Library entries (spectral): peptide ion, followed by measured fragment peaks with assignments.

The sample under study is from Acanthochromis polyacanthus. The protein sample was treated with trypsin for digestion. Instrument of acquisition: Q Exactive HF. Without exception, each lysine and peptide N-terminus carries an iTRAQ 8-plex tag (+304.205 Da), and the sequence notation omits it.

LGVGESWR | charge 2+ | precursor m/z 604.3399
112.087 112 immonium R-NH3
130.066 43
139.087 195
141.102 172
143.100 285
145.110 309
147.107 300
149.117 182
157.096 50 int GV
158.093 215 y1-NH3
159.092 401 immonium W
161.111 135
165.119 97
175.119 729 y1
187.072 40 int GE
201.183 731
203.184 125
205.191 227
213.008 55
219.194 308
223.201 55
246.125 55 int SW-CO
274.118 63 int SW
304.284 62
305.211 192 tag ion
344.172 127 y2-NH3
361.199 56 y2
390.301 55 a1
418.295 426 b1
431.206 54 y3-NH3
448.231 385 y3
475.316 159 b2
574.385 56 b3
587.302 48
620.356 43
634.295 198 y5
733.361 49 y6
760.447 155 b5
790.386 657 y7
829.474 46 b6-H2O
847.486 41 b6
886.450 43
902.448 70
903.468 999
989.485 145
1045.567 44
1059.555 64
1061.572 44
1063.567 190
1067.580 62
Probability: 99%

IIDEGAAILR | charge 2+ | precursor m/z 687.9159
112.087 54 immonium R-NH3
139.087 242
141.092 51
141.102 215
143.100 400
145.110 390
147.108 307
149.117 243
157.097 67
158.092 60 y1-NH3
161.111 171
165.118 59
166.102 44
175.119 810 y1
201.183 695
203.184 153
205.191 270
219.193 429
221.195 42
223.201 82
271.177 189 y2-NH3
288.202 70 y2
304.267 125
304.304 42
305.212 337 tag ion
390.299 213 a1
417.295 50
418.295 999 b1
424.216 44
451.314 66
455.299 46 y4-NH3
483.327 58
531.378 169 b2
565.366 47
573.342 47
600.382 258 y6
646.408 194 b3
729.428 620 y7
832.467 58 b5
844.453 418 y8
903.501 46 b6
957.536 558 y9
974.536 209 b7
1070.620 938
1072.607 169
1087.614 52 b8
1152.626 51
1156.630 78
1212.712 50
1228.706 63
1230.708 133
1234.736 58
Probability: 99%

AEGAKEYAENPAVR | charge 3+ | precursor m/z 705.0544
101.071 38
101.088 47
102.055 39 immonium E
110.072 143
136.076 88 immonium Y
139.086 196
141.093 51
141.103 173
143.100 269
145.110 239
147.108 222
149.117 172
154.098 43
157.097 125
158.081 38
158.105 69
159.105 85
160.088 146
160.106 42
161.111 246
162.095 91
163.098 176
163.111 65
165.118 163
166.102 134
169.097 40
175.119 356 y1
187.090 39
188.110 50
201.183 999
203.183 164
205.190 350
219.194 574
221.194 83
223.201 211
305.210 238 tag ion
319.190 54
322.236 124
323.219 79
368.224 187
376.248 254 b1
388.285 36
418.296 50
425.251 57 y4-NH3
442.278 136 y4
451.316 148
505.289 113 b2
556.321 155 y5
562.321 57 b3
633.350 90 b4
650.382 36
685.356 75 y6
756.403 94 y7
805.439 37
836.442 51 b10 2+
904.976 170
919.466 120 y8
948.485 55
974.512 39
976.515 36
985.527 41
1030.498 35 y9-H2O
1048.503 86 y9
1504.746 46
Probability: 99%

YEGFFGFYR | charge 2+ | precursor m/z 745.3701
104.053 59
110.071 71
112.087 98 immonium R-NH3
136.076 320 immonium Y
139.086 220
141.091 118
141.103 205
143.100 433
145.099 59
145.110 325
147.044 63
147.108 335
149.116 234
157.096 84
158.092 173 y1-NH3
159.091 129
159.103 42
161.110 190
163.097 60
163.111 36
165.117 116
175.119 480 y1
201.183 999
203.184 175
205.190 371
219.193 516
221.193 100
223.201 183
257.092 54
289.161 627
304.289 49
305.210 335 tag ion
321.155 118 y2-NH3
390.298 145
418.294 832
440.277 88 a1
451.315 259
468.276 118 b1
517.363 164
542.271 36 y4
597.313 56 b2
604.370 74
614.377 98
664.427 119
689.340 66 y5
703.439 35
727.457 59
763.501 119
787.284 96
876.579 59
886.348 88
893.431 196 y7
973.595 34
1005.478 108
1022.475 179 y8
1023.464 98
1072.426 226
1072.670 51
1185.521 663
1271.537 101
1341.618 59
1343.615 36
1345.624 89
1349.625 56
Probability: 99%